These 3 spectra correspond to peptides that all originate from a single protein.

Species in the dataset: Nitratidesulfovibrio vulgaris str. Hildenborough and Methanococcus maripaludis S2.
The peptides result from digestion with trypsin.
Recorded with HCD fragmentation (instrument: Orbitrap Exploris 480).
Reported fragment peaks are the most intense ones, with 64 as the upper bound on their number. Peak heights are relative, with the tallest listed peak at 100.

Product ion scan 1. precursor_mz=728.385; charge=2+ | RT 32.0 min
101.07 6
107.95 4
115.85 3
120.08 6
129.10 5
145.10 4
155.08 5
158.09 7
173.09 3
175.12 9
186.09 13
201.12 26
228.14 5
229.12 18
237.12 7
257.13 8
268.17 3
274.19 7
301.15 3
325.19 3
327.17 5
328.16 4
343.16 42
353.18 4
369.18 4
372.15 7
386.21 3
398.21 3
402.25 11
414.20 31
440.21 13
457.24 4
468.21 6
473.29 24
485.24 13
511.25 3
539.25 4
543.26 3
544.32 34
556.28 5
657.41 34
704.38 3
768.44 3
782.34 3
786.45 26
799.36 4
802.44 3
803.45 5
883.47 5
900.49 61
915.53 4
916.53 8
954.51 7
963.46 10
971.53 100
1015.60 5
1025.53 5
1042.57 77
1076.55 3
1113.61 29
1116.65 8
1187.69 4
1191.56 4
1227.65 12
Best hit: DLNAAANELAAQVR - confident, 99%
Fragment matches: 971.53 -> y9, 1042.57 -> y10, 900.49 -> y8, 343.16 -> b3, 544.32 -> y5, 657.41 -> y6, 414.20 -> b4, 1113.61 -> y11, 786.45 -> y7, 201.12 -> a2, 473.29 -> y4, 229.12 -> b2, 186.09 -> int(NA), 485.24 -> b5, 1227.65 -> y12, 402.25 -> y3, 175.12 -> y1, 257.13 -> int(NAA), 954.51 -> y9-NH3, 274.19 -> y2, 158.09 -> y1-NH3, 101.07 -> Imm-Q, 468.21 -> b5-NH3, 1025.53 -> y10-NH3, 228.14 -> int(LN), 883.47 -> y8-NH3, 556.28 -> b6, 539.25 -> b6-NH3, 799.36 -> b8, 328.16 -> int(NAAA), 457.24 -> a5, 386.21 -> a4, 768.44 -> y7-H2O

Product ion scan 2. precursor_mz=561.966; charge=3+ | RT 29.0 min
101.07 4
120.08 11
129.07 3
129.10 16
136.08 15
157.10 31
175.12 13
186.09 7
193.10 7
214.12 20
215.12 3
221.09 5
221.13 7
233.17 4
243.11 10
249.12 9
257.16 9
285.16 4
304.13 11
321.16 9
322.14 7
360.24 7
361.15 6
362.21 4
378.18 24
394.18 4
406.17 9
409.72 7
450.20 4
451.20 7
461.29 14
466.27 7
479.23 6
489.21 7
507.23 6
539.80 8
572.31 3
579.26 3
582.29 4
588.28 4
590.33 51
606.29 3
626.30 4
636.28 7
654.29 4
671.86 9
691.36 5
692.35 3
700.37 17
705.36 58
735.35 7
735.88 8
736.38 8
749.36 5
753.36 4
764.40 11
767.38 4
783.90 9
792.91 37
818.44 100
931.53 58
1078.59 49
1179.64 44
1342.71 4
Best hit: VGGAGYTFILDETGKR - confident, 99%
Fragment matches: 818.44 -> y7, 705.36 -> y6, 931.53 -> y8, 590.33 -> y5, 1078.59 -> y9, 1179.64 -> y10, 792.91 -> y15(2+), 157.10 -> b2, 214.12 -> b3, 700.37 -> y12(2+), 129.10 -> a2, 136.08 -> Imm-Y, 461.29 -> y4, 175.12 -> y1, 764.40 -> y14(2+), 120.08 -> Imm-F, 304.13 -> int(GYT-H2O), 243.11 -> int(GGAG), 249.12 -> int(TF), 257.16 -> a4, 783.90 -> y15-H2O(2+), 671.86 -> y11(2+), 539.80 -> y9(2+), 736.38 -> y13(2+) 13C, 735.88 -> y13(2+), 193.10 -> int(GY-CO), 409.72 -> y7(2+), 221.13 -> int(TF-CO), 322.14 -> int(GYT), 186.09 -> int(GGA), 466.27 -> y8(2+), 360.24 -> y3, 735.35 -> b8-H2O, 691.36 -> y12-H2O(2+), 221.09 -> int(GY), 753.36 -> b8, 588.28 -> b7-H2O, 285.16 -> b4, 101.07 -> int(GA-CO), 1342.71 -> y11, 362.21 -> int(TFI), 129.07 -> int(GA), 606.29 -> b7

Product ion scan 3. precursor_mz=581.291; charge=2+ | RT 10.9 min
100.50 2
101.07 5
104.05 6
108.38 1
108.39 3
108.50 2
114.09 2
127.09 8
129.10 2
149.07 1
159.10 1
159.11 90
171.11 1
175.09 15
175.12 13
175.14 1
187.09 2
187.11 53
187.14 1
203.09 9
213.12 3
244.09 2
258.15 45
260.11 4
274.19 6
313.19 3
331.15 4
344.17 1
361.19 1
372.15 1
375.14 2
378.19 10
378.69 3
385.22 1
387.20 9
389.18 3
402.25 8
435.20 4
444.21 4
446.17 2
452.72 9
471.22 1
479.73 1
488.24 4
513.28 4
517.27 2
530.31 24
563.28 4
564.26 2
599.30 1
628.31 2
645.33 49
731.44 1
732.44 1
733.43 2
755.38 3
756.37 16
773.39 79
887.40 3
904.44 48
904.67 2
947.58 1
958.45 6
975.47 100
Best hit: SVAMQDQQVR - confident, 99%
Fragment matches: 975.47 -> y8, 159.11 -> a2, 773.39 -> y6, 187.11 -> b2, 645.33 -> y5, 904.44 -> y7, 258.15 -> b3, 530.31 -> y4, 756.37 -> y6-NH3, 175.09 -> int(AM-CO), 175.12 -> y1, 378.19 -> y6-H2O(2+), 203.09 -> int(AM), 387.20 -> y6(2+), 452.72 -> y7(2+), 402.25 -> y3, 958.45 -> y8-NH3, 104.05 -> Imm-M, 274.19 -> y2, 101.07 -> Imm-Q, 260.11 -> int(MQ), 488.24 -> y8(2+), 331.15 -> int(AMQ), 513.28 -> y4-NH3, 444.21 -> y7-NH3(2+), 389.18 -> b4, 378.69 -> y6-NH3(2+), 755.38 -> y6-H2O, 244.09 -> int(QD), 446.17 -> int(AMQD), 375.14 -> int(MQD), 628.31 -> y5-NH3, 471.22 -> int(DQQV), 385.22 -> y3-NH3, 361.19 -> a4, 479.73 -> y8-NH3(2+), 171.11 -> int(VA), 372.15 -> int(QDQ)

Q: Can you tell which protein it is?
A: Methyl-accepting chemotaxis protein (DVU_2738, Q727W6, Nitratidesulfovibrio vulgaris).

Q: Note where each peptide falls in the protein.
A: SVAMQDQQVR (46-55), VGGAGYTFILDETGKR (226-241), DLNAAANELAAQVR (526-539).

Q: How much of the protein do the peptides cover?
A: The protein has 801 residues and they cover 40 of them (5%).